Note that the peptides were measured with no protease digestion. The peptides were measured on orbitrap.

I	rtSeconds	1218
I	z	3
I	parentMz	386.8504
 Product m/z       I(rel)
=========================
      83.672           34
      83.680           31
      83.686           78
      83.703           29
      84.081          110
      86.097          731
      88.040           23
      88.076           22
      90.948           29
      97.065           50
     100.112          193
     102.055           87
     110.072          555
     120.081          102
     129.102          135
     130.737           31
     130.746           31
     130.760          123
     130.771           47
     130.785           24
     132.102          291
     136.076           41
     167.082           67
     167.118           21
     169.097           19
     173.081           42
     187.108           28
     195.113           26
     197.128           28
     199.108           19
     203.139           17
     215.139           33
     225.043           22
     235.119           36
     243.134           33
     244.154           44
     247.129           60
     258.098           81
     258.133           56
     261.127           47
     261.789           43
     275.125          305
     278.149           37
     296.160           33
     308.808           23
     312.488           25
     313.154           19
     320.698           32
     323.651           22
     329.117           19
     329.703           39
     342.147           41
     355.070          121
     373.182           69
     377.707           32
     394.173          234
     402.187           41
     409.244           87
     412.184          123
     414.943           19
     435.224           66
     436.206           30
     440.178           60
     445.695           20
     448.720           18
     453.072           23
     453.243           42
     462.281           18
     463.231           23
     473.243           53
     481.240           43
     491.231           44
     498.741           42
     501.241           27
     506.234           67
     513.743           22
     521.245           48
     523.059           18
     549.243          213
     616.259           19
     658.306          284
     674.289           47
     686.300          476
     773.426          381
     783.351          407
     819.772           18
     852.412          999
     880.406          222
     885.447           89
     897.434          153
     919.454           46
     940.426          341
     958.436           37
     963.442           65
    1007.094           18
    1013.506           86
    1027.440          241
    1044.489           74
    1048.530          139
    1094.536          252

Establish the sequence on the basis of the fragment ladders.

The 3+ precursor ion, m/z 386.8504, has neutral mass 1157.529 Da.

Stepping through the b ions from the N-terminus, beginning from a proton (1.007):
b2 275.125: +274.118 = possibly H + H
b3 412.184: +137.059 = H
b4 549.243: +137.059 = H
b5 686.300: +137.057 = H
b6 783.351: +97.051 = P
b7 880.406: +97.055 = P
b8 1027.440: +147.034 = M(+15.99)
The gap from the last b ion to the whole peptide (MH+, less water) is 113.09, which corresponds to L/I

Combined: [274.118]HHHPPM[+15.9949]L. These steps give only the mass of each gap. L stands for leucine or isoleucine, which have the same mass.

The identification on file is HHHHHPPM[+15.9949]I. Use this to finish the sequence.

Gap 274.118 -> HH (274.118)
Whole peptide: calculated 1157.530 Da, measured 1157.529.

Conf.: 99%
What each peak is:
| m/z | ion |
|---|---|
| 132.10 | y1 +I |
| 473.24 | y4 +PPM[+15.9949] |
| 275.13 | b2 +HH |
| 412.18 | b3 +H |
| 549.24 | b4 +H |
| 686.30 | b5 +H |
| 783.35 | b6 +P |
| 880.41 | b7 +P |
| 1027.44 | b8 +M[+15.9949] |
| 215.14 | y2-CH4SO |
| 261.13 | y2-H2O |
| 409.24 | y4-CH4SO |
| 394.17 | b3-H2O |
| 963.44 | b8-CH4SO |
| 247.13 | a2 |
| 521.25 | a4 |
| 658.31 | a5 |
| 852.41 | a7 |
| 342.15 | int. PPM[+15.9949] |
| 86.10 | imm L/I |
| 110.07 | imm H |